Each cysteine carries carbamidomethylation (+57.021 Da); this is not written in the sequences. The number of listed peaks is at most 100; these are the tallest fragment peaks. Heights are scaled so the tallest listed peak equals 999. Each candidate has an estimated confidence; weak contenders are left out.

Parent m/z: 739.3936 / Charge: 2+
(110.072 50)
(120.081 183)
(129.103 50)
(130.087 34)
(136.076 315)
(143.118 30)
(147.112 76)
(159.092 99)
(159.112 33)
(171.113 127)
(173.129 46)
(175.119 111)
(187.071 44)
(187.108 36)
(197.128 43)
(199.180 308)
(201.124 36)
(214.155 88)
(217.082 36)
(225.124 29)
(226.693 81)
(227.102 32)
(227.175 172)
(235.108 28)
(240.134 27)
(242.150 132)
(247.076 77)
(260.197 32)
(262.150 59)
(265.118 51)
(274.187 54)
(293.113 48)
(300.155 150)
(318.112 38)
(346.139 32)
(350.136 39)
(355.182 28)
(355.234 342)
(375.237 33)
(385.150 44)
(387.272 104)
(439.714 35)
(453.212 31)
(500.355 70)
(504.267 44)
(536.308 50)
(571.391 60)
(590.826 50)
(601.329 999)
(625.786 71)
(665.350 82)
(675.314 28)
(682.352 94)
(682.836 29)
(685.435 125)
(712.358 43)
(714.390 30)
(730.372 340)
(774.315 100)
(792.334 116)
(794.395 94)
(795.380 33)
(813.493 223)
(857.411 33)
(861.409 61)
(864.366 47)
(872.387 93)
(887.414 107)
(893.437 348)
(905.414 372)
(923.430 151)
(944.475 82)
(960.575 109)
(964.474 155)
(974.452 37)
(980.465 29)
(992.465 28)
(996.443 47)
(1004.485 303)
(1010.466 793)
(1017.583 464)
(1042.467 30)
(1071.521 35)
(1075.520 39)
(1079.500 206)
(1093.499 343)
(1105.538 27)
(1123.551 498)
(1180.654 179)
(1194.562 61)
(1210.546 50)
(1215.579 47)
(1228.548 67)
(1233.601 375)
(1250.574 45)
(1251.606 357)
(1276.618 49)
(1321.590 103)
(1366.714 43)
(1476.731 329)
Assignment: LLQISEEEEFLK 0.99
PTMs: none
Elemental formula: C67H108N14O23
Error: +1.0 ppm
Intensity explained: 30%
Cleavages seen: 10 of 11
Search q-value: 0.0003
Measured neutral mass: 1476.773 Da
Labelled peaks: y8 1010.47 | y9 1123.55 | y10-H2O 1233.60 | y10 1251.61 | b3 355.23 | a2 199.18 | Imm-F 120.08 | b2 227.18 | y7 923.43 | y6 794.40 | y5 665.35 | y1 147.11 | y1-H2O 129.10 | y4 536.31 | b9 1071.52 | y1-NH3 130.09 | y2 260.20 | y7-H2O++ 453.21 | y8-H2O 992.47 | y9-H2O 1105.54

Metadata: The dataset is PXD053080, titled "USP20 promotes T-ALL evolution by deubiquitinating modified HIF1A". Sample species: Homo sapiens. NP-40 lysis of USP20-Flag-overexpressing cells; anti-Flag or IgG immunoprecipitation with Protein A/G beads; tryptic digestion; nanoLC (EASY-nLC 1200, 25 cm C18, 90 min gradient) on an Orbitrap Exploris 480 with DDA HCD; MaxQuant search. Conditions of this sample: material: cell lysate immunoprecipitate; genotype: USP20-Flag overexpression; treatment: anti-Flag (USP20-Flag) pull-down. The peptides result from digestion with trypsin. Tandem mass spectra were obtained on Orbitrap Exploris 480. Fragments with a clear isotope pattern were recalculated as singly charged ions.